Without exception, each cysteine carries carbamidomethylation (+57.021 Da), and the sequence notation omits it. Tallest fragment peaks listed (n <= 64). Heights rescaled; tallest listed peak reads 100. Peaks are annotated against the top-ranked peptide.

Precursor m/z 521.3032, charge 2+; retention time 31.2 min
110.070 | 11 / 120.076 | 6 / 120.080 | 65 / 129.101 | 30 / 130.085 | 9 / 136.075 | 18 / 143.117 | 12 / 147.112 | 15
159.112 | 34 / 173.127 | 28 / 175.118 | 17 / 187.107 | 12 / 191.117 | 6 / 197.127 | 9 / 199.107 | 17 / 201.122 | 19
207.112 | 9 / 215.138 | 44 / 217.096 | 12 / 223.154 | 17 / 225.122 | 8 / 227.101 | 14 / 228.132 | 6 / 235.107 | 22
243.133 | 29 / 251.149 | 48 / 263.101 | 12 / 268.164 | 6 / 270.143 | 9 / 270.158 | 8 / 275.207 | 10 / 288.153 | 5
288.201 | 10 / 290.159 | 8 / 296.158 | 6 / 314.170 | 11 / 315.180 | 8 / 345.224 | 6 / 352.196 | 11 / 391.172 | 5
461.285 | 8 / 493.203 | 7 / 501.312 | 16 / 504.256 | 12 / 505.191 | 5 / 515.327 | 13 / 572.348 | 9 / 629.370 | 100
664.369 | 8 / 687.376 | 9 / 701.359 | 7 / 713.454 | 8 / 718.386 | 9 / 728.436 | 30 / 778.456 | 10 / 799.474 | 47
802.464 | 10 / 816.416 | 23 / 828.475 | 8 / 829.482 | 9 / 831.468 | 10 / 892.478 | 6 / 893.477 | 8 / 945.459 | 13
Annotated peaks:
175.118  y1 +R
288.201  y2 +L
345.224  y3 +G
501.312  y5 +GV
572.348  y6 +A
629.370  y7 +G
728.436  y8 +V
799.474  y9 +A
243.133  b2 +EL
314.170  b3 +A
225.122  b2-H2O
296.158  b3-H2O
215.138  a2
228.132  AVG internal
Candidate peptides:
  ELAVGAGVGLR 99%
Modifications: none | Mass error: -5.8 ppm | Intensity explained: 33% | Bonds covered: 8 of 10 | Protein: Surface antigen (D15) (Fjoh_1900, A5FIP1) | Taxon: Flavobacterium johnsoniae | Observed mass: 1040.592 Da | Order not shown by the fragments: E1-L2, G7-V8

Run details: Species: Flavobacterium johnsoniae UW101. Recorded for this sample: strain: UW101; material: soluble fraction; extract: SDS-PAGE gel bands, trypsin digest. Digested with trypsin. MS instrument: Orbitrap Fusion Lumos.